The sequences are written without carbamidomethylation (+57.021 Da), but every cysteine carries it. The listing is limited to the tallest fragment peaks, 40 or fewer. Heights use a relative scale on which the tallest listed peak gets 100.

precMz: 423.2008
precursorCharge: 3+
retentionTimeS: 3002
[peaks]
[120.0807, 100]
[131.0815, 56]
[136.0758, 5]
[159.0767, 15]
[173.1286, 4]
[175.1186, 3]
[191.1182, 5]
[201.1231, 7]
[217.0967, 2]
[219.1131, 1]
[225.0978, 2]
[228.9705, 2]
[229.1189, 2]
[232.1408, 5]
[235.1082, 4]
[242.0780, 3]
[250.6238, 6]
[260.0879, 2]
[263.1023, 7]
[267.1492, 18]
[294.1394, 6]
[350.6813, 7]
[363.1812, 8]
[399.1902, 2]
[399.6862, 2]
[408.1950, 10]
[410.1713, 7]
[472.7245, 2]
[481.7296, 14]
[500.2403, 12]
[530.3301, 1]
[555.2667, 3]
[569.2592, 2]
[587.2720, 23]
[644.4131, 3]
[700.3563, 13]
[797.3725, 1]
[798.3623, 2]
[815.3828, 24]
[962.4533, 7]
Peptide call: SAFFDLSHMGR
Estimated confidence: 0.99
Modified residues: none | Chemical formula: C56H82N16O16S | Calculated mass: 1266.5815 Da | Explained intensity: 91% | Measured neutral mass: 1266.581 Da | Residues whose order the peaks leave open: S1-A2
Matched peaks:
120.0807: Imm-F
131.0815: a2
815.3828: y7
587.2720: y5
159.0767: b2
481.7296: y8++
700.3563: y6
500.2403: y4
408.1950: y7++
363.1812: y3
201.1231: LS internal
962.4533: y8
350.6813: y6++
263.1023: FD internal
410.1713: FFD internal
294.1394: y5++
250.6238: y4++
191.1182: AF-CO internal
232.1408: y2
235.1082: FD-CO internal
173.1286: LS-CO internal
175.1186: y1
555.2667: y9++
229.1189: DL internal
798.3623: y7-NH3
472.7245: y8-H2O++
399.1902: y7-H2O++
225.0978: SH internal
399.6862: y7-NH3++
569.2592: y5-H2O
797.3725: y7-H2O
219.1131: AF internal

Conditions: The sample: organism: Metallosphaera javensis and Candidatus Micrarchaeota ARM-1; material: whole cells; treatment: co-culture with symbiont ARM-1. Proteins were proteolysed with trypsin. MS2 spectra: HCD, acquired on Orbitrap Exploris 480.